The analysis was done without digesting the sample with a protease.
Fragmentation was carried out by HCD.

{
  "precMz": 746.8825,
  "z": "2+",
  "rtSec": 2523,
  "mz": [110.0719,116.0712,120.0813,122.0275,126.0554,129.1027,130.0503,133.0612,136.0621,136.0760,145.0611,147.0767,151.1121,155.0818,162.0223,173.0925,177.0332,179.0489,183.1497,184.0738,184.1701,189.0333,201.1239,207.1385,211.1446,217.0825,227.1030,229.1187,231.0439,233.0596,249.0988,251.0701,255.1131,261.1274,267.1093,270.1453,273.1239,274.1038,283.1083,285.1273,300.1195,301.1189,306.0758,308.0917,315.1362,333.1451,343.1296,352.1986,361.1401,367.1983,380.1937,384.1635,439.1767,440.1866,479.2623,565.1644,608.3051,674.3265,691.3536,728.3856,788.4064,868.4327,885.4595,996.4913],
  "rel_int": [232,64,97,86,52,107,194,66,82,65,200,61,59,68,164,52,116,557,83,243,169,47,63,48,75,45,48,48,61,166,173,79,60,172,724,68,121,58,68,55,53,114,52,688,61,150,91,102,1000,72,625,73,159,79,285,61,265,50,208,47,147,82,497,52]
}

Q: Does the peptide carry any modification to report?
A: Yes, namely acetylation on the N-terminus.

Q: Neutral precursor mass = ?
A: 1491.750 Da, found by subtracting 1.00728 from the m/z and multiplying the difference by 2.

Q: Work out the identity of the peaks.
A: {"110.07": "immonium H", "130.05": "b(1)", "133.06": "y(1)", "249.10": "b(2)-H2O", "267.11": "b(2)", "352.20": "a(3)", "380.19": "b(3)", "384.16": "y(3)", "479.26": "b(4)", "608.31": "b(5)", "674.33": "y(6)-NH3", "691.35": "y(6)", "788.41": "y(7)", "868.43": "y(8)-NH3", "885.46": "y(8)", "996.49": "y(9)-H2O"}

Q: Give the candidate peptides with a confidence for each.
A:
  [Acetyl]-SHLVEPPPPLHNN | secure, 99%

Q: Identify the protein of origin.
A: BCL2/adenovirus E1B 19 kDa protein-interacting protein 3-like (Bnip3l, Q9Z2F7), residues 2 to 14.

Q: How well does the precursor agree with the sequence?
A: The mass error is +2.3 ppm, as the calculated m/z is 746.8808.

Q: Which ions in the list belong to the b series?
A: b1, b2, b3, b4 and b5.

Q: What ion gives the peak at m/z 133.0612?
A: At m/z 133.0612: y(1), corresponding to the last residue (N), charge 1+.